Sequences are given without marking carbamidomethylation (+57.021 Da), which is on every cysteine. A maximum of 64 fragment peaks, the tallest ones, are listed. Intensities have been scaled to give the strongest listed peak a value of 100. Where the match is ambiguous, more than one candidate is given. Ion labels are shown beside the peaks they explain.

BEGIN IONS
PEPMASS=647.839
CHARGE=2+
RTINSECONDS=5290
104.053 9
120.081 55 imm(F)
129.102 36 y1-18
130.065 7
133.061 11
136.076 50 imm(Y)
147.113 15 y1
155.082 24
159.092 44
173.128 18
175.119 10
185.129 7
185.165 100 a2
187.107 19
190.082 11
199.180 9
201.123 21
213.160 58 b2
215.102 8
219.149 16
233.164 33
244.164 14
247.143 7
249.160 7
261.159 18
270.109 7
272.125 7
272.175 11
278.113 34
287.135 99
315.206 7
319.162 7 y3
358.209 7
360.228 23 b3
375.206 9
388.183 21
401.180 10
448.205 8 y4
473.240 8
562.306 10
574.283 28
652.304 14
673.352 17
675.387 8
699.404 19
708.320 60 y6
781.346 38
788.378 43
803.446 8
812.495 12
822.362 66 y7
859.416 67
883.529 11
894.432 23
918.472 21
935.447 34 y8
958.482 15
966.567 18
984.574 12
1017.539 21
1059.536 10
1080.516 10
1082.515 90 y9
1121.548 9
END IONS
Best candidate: VIFINPYEGDK, probability 0.99
Molecular formula: C61H91N13O18; Theoretical neutral mass: 1293.6605 Da; Bond coverage: 7 of 10; Order not fixed by the main ion series: V1-I2, P6-Y7, G9-D10
Probable co-eluting peptide: LKEGTGILATVADVTDNPK (3+, m/z 648.02): y2 244.164, y3 358.209, y5 574.283, y6 673.352, b7 699.404, y7 788.378, y8 859.416, b9 883.529, y9 958.482, b10 984.574, y10 1059.536

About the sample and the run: Peptides were produced with trypsin as the protease. Fragmentation was carried out by HCD, with Orbitrap Exploris 480 as the instrument.